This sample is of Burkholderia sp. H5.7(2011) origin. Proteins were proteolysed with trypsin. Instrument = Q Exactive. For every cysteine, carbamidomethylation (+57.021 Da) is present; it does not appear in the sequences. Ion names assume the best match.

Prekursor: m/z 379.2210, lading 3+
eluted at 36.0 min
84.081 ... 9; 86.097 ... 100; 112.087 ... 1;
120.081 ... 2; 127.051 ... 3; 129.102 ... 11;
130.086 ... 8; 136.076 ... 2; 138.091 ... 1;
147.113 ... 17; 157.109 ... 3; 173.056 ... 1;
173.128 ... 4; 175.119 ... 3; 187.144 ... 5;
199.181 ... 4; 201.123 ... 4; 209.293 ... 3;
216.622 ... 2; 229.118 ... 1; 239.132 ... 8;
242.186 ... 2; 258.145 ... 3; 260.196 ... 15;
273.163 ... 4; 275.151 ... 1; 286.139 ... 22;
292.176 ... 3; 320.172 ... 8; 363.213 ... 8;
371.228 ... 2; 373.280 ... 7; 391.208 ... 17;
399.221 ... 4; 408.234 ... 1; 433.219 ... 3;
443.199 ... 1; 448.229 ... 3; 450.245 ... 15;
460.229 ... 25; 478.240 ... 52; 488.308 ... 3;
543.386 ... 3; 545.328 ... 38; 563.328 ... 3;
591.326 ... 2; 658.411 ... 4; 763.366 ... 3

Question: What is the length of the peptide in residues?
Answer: Residue count: 10.

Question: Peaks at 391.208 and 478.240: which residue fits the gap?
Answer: The peaks are 87.032 apart, matching serine (S) with residue mass 87.032.

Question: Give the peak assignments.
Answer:
86.10 imm. L/I
478.24 b4
545.33 y5
460.23 b4-18
286.14 internal-IGD
391.21 b3
147.11 y1
260.20 y2
450.25 a4
129.10 y1-18
84.08 imm. K-17
363.21 a3
320.17 b2
130.09 y1-17
373.28 y3
187.14 y3(2+)
173.13 internal-SI-28
201.12 internal-SI
399.22 internal-IGDI
658.41 y6
292.18 a2
563.33 a5
488.31 y4
763.37 b7
258.15 internal-SIG
591.33 b5
242.19 y2-18
136.08 imm. Y
173.06 internal-GD
229.12 internal-DI
112.09 imm. R-17

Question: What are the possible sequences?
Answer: RYASIGDIIK, probability 99%

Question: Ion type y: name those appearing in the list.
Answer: y1, y2, y3, y4, y5 and y6.

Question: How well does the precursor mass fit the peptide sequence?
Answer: The mass error is +1.3 ppm, as the calculated m/z is 379.2205.

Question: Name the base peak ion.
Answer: The identity of the m/z 86.097 peak is imm. L/I: the immonium ion of leucine or isoleucine.